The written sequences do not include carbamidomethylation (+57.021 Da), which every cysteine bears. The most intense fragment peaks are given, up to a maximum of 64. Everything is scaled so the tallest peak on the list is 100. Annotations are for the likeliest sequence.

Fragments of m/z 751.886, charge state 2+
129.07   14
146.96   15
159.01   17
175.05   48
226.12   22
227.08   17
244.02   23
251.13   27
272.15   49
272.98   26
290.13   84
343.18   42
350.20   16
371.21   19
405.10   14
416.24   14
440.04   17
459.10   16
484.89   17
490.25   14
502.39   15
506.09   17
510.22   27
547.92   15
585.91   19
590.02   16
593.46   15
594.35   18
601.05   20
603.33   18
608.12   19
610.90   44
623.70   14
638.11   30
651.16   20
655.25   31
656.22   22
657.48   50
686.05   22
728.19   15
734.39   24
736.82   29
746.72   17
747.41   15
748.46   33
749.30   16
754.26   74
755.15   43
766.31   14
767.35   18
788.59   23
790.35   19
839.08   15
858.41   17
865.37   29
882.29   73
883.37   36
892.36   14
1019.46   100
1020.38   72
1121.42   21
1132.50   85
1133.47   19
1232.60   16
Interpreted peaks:
1019.46 → y8
1132.50 → y9
290.13 → y2
754.26 → y6
882.29 → y7
1020.38 → y8 M+1
272.15 → b3
175.05 → y1
755.15 → y6 M+1
343.18 → a4
883.37 → y7 M+1
655.25 → y5
865.37 → y7-NH3
510.22 → y8^2
371.21 → b4
1133.47 → y9 M+1
603.33 → b6-H2O
159.01 → b2
405.10 → y3
Sequences that fit:
- TGLVLHQVSYDDR (prob. 0.99)
Modified residues: none
Backbone bonds with an ion: 10 of 12
Protein match: Amine oxidase (Tery_1383, Q115Y4)
Location: 280-292

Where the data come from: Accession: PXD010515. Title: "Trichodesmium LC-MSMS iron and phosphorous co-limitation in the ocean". The sample was sourced from Trichodesmium erythraeum IMS101. The sample: strain: IMS101. Proteins were cut into peptides with trypsin. The instrument in this experiment was Orbitrap Fusion. Expect fragment mass errors of up to 0.5 m/z.